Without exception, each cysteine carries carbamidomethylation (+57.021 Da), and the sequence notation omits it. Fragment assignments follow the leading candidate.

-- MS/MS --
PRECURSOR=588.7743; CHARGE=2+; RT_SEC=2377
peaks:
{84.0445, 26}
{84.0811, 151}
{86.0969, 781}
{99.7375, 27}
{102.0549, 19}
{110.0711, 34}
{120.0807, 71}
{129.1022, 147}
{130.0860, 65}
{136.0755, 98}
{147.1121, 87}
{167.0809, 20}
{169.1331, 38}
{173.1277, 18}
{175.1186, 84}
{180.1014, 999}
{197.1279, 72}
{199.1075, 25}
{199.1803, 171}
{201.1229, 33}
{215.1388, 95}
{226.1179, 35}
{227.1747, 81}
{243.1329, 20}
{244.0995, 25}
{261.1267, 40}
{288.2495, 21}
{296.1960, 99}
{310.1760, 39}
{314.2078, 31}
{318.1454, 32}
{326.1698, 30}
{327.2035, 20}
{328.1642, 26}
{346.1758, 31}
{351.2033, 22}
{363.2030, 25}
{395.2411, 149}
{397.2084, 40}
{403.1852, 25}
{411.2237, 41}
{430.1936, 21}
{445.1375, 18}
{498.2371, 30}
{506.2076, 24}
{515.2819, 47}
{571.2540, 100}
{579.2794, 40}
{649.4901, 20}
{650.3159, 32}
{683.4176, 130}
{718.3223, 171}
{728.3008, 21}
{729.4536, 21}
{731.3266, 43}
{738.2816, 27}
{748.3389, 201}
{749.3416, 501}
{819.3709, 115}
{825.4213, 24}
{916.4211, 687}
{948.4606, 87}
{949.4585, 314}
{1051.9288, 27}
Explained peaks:
| m/z | ion |
|---|---|
| 86.0969 | imm. L/I |
| 916.4211 | y7 |
| 718.3223 | y5 |
| 84.0811 | imm. K-NH3 |
| 129.1022 | y1-H2O |
| 819.3709 | y6 |
| 571.2540 | y4 |
| 136.0755 | imm. Y |
| 147.1121 | y1 |
| 197.1279 | b2-CH4SO |
| 120.0807 | imm. F |
| 130.0860 | y1-NH3 |
| 411.2237 | y3 |
| 261.1267 | b2 |
| 310.1760 | y2 |
| 346.1758 | internal PTF |
| 328.1642 | internal PTF-H2O |
| 506.2076 | internal PTFC |
Peptide: IM(+15.99)PTFCTYK (very high, 99%)
Formula: C53H81N11O15S2; Cleavages seen: 7 of 8; Order not shown by the fragments: I1-M2

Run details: Organism of origin: Schistosoma mansoni. Conditions of this sample: material: esophageal fragment of adult worm; time: adult, 45 days after mouse infection. Digestion enzyme: trypsin. Acquired on Q Exactive HF.